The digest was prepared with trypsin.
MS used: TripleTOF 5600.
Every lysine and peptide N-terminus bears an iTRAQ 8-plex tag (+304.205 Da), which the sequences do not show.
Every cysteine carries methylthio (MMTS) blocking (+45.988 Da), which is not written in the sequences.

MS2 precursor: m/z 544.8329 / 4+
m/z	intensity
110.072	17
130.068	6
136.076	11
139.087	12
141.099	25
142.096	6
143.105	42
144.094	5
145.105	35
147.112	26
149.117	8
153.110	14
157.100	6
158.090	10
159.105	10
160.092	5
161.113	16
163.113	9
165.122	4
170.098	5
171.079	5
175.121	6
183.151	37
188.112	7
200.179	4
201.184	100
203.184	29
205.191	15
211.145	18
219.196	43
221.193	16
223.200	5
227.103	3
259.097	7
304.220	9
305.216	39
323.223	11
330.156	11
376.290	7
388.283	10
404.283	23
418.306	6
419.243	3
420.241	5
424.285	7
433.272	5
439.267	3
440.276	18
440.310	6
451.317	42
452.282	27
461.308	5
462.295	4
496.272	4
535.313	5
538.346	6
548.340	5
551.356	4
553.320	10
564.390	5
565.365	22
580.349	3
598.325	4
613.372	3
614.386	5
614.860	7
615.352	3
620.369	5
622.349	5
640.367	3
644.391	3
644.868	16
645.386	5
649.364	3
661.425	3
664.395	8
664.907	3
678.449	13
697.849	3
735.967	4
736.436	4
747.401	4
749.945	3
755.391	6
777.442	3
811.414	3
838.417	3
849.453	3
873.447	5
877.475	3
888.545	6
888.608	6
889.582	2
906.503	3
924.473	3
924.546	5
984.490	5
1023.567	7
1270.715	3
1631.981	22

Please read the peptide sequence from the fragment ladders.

The precursor's neutral mass is 2175.302 Da, given m/z 544.8329 and charge 4+.

Reading from the C-terminal end, the y series starts at water plus a proton (19.018):
y1 451.317: +432.299 = K(+304.21)
y2 565.365: +114.048 = N
y3 678.449: +113.084 = L/I
Whole peptide (MH+) minus the last y ion: 1497.86 = a stretch of undetermined residues

b-ion ladder, read starting at the N-terminus, from a single proton (1.007):
b1 452.282: +451.275 = F with the terminal +304.21
b2 553.320: +101.038 = T
b3 640.367: +87.047 = S
b4 755.391: +115.024 = D

From b 755.391, y 678.449 and the neutral mass: 743.48 = a stretch of undetermined residues

What the steps support is FTSD[gap 743.48]LNK; they leave the rest open. Any L could be I.

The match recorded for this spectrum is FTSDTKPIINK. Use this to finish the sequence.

743.48 = TK(+304.21)PI (calculated 743.485)
Total: 2175.303 Da calculated, 2175.302 Da from the precursor.

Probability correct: 99%
Peak annotations: y1 451.317; cleaved tag 305.216; b1 452.282; y2 565.365; b6(2+) 644.868; y3 678.449; b2 553.320; a1 424.285; b4 755.391; b2-H2O 535.313; y2-NH3 548.340; b3-H2O 622.349; b3 640.367; y3-NH3 661.425; b8(2+) 749.945; b5-H2O 838.417; b6-H2O 1270.715